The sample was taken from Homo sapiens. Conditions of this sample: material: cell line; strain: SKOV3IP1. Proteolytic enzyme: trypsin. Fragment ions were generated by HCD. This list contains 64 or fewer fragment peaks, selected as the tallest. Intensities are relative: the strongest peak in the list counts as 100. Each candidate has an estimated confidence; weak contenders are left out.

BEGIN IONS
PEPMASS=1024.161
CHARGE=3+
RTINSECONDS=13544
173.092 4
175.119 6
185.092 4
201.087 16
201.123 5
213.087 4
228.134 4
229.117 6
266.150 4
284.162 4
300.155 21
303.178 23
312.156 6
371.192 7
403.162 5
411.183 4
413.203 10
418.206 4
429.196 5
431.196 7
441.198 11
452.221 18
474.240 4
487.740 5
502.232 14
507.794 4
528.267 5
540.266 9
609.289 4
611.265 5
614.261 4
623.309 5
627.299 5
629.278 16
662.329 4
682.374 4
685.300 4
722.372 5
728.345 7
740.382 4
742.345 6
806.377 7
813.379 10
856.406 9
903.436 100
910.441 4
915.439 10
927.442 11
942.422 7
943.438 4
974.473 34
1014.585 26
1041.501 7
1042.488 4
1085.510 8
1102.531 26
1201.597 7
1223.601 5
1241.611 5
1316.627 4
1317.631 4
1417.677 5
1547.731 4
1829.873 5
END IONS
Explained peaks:
175.119	y1 +R
303.178	y3 +GA
418.206	y4 +D
266.150	y5++ +L
662.329	y6 +M
806.377	y8 +GS
903.436	y9 +P
452.221	y9++
974.473	y10 +A
487.740	y10++
1102.531	y11 +Q
1201.597	y12 +V
1316.627	y13 +D
1417.677	y14 +T
1829.873	y18
915.439	y18++
201.087	b2 +AE
300.155	b3 +V
431.196	b4 +M
502.232	b5 +A
813.379	b8 +PDV
942.422	b9 +E
1041.501	b10 +V
1241.611	b12 +SL
1085.510	y11-NH3
1223.601	b12-H2O
173.092	a2
474.240	a5
185.092	PS internal
201.123	SL internal
213.087	PD internal
228.134	VQ internal
229.117	EV internal
284.162	PSV internal
312.156	PDV internal
413.203	PSVE internal
441.198	PDVE internal
540.266	PDVEV internal
627.299	PDVEVS internal
629.278	PSVETD internal
1317.631	y13 isotope
Proposed peptides:
1. AEVMAPDVEVSLPSVETDVQAPGSMLDGAR (high)
Modifications: none
Chemical formula: C129H212N34O48S2
Theoretical neutral mass: 3069.4635 Da
Matched intensity: 77%
Bond coverage: 20 of 29
Source protein: Protein AHNAK2 (AHNAK2, Q8IVF2)
Protein positions: 4580-4609
Protein's organism: Homo sapiens
Residues the ladder does not order: A1-E2, P6-V8, S11-L12, P13-E16, G23-S24, G28-A29